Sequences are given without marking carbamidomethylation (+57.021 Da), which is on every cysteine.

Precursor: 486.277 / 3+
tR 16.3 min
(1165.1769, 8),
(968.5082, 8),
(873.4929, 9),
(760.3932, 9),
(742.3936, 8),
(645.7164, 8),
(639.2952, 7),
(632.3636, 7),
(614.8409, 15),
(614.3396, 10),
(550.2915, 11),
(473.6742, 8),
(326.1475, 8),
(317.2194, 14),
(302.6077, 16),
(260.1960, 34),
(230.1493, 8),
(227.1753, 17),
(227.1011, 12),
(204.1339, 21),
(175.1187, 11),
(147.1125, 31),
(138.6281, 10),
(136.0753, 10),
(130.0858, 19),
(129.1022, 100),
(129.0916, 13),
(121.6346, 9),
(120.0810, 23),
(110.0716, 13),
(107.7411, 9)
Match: TKKPELESHFLK (0.99)
Mods: none
Molecular formula: C67H109N17O19
Matched intensity: 61%
Cleavages seen: 6 of 11
Protein match: FACT complex subunit (ASPBRDRAFT_195684, A0A1L9UN96)
Protein's organism: Aspergillus brasiliensis
Neutral mass: 1455.809 Da
Annotation: 110.0716: imm(H), 120.0810: imm(F), 129.1022: y1-H2O, 130.0858: y1-NH3, 147.1125: y1, 204.1339: y3++, 227.1011: int(PE), 230.1493: b2, 260.1960: y2, 550.2915: y9++, 614.3396: y10++, 742.3936: y6-H2O, 760.3932: y6

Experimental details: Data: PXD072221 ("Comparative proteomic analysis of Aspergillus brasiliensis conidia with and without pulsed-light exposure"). The origin of the sample is Aspergillus brasiliensis CBS 101740. Sample conditions: strain: CBS 101740; material: conidia; treatment: untreated control; dose: 0 J/cm2. Protein digestion was performed with trypsin. Instrument of acquisition: Q Exactive HF.